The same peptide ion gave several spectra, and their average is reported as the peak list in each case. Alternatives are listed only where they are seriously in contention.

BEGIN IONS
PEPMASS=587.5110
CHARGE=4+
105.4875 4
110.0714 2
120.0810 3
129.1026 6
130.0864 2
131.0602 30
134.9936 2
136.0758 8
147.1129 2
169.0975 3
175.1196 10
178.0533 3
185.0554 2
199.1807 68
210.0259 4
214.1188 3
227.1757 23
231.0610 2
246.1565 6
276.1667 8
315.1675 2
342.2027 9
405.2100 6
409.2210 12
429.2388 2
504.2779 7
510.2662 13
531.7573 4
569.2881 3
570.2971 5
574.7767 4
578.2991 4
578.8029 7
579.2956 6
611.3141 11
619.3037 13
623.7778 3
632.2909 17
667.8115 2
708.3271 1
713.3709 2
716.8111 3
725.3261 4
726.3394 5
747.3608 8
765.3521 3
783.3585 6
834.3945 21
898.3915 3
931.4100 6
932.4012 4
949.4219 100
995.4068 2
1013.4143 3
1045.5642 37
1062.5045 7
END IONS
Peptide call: VNAKHYFSSNDADDGDTTYAR (prob. 0.99)
PTMs: none
Chemical formula: C99H143N29O38
Calculated mass: 2346.0149 Da
Share of listed intensity explained: 23%
Ion assignments: 110.07 (H immonium), 120.08 (F immonium), 136.08 (Y immonium), 175.12 (y1), 214.12 (b2), 246.16 (y2), 409.22 (y3), 510.27 (y4), 574.78 (b10(2+)), 611.31 (y5), 623.78 (b11-NH3(2+)), 632.29 (b11(2+)), 667.81 (b12(2+)), 708.33 (y6-H2O), 713.37 (b6), 716.81 (b13-NH3(2+)), 725.33 (b13(2+)), 726.34 (y6), 765.35 (y7-H2O), 783.36 (y7), 898.39 (y8), 995.41 (y9-H2O), 1013.41 (y9)

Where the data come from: The sample comes from Escherichia coli. Fragmentation used: HCD.